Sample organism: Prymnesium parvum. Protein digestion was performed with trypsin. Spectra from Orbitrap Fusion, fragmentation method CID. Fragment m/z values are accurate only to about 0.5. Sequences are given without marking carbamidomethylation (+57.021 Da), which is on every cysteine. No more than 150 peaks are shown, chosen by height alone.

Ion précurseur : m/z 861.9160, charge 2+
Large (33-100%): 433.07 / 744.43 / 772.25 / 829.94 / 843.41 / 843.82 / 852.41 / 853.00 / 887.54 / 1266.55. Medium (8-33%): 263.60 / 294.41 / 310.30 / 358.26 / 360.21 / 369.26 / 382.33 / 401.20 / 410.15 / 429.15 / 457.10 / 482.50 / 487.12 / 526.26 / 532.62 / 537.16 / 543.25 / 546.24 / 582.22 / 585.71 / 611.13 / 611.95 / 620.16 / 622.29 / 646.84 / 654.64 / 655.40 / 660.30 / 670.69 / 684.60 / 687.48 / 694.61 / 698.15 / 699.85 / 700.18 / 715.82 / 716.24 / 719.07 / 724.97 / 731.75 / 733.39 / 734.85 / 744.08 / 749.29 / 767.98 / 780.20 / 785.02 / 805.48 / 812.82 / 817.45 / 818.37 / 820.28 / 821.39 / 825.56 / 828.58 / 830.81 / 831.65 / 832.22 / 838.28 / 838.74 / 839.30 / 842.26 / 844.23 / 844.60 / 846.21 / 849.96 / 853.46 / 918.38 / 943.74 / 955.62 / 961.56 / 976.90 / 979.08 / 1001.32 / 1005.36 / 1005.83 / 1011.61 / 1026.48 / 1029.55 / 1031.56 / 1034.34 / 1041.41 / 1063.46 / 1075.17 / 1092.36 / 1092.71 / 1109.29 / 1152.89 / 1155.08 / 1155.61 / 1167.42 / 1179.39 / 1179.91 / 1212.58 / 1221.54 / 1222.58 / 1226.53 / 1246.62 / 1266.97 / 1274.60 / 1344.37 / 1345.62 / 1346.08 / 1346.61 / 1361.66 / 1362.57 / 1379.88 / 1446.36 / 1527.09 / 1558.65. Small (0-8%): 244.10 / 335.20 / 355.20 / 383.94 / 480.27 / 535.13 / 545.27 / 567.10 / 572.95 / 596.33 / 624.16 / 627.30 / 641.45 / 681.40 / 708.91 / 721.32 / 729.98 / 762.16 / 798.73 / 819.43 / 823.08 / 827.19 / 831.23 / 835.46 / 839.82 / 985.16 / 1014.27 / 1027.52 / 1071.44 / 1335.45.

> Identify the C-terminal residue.
It is arginine (R).

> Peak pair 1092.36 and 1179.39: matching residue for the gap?
The separation is 87.03, consistent with serine (S) at residue mass 87.03.

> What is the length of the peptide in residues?
Residue count: 17.

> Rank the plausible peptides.
VPM(ox)ISSSSSSPTLSNGR (prob. 0.99)

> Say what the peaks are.
mz,ion
433.07,y4
546.24,y5 +L
744.43,y7 +PT
831.23,y8 +S
918.38,y9 +S
1005.36,y10 +S
1092.36,y11 +S
1179.39,y12 +S
1266.55,y13 +S
457.10,b4
681.40,y14-H2O++
526.26,b5-H2O
700.18,b7-H2O
429.15,a4
853.00,precursor-H2O++

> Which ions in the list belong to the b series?
b4.

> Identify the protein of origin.
Receptor ligand binding region domain-containing protein (AB1Y20_022496, A0AB34JJQ2), residues 573 to 589.

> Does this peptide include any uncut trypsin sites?
Count: 0.

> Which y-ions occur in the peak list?
y4, y5, y7, y8, y9, y10, y11, y12 and y13.